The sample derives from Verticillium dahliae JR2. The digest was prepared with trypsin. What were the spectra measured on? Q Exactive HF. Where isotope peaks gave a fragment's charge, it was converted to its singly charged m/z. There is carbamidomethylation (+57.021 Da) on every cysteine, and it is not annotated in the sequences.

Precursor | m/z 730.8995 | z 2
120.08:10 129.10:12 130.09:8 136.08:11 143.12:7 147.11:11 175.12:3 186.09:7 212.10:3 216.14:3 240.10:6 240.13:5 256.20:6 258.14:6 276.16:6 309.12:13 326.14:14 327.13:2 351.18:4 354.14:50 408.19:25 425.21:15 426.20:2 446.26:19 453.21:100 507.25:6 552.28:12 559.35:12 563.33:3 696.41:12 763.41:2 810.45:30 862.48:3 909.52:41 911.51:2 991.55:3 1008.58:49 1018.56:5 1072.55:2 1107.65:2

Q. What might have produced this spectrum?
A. [-17.0265]-QGANVVVNHLGLEK - almost certain

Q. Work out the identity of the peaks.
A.
m/z 453.21: b5
m/z 354.14: b4
m/z 1008.58: y9
m/z 909.52: y8
m/z 810.45: y7
m/z 446.26: y4
m/z 425.21: a5
m/z 326.14: a4
m/z 129.10: y1-H2O
m/z 559.35: y5
m/z 696.41: y6
m/z 552.28: b6
m/z 147.11: y1
m/z 130.09: y1-NH3
m/z 186.09: internal AN
m/z 258.14: y2-H2O
m/z 276.16: y2
m/z 240.10: b3
m/z 351.18: internal VNH
m/z 212.10: a3
m/z 991.55: y9-NH3
m/z 1107.65: y10
m/z 1072.55: b11

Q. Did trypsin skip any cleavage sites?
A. No, none.

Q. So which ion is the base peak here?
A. The peak at m/z 453.21 is the ion b5, which here means the first 5 residues (QGANV), charge 1+.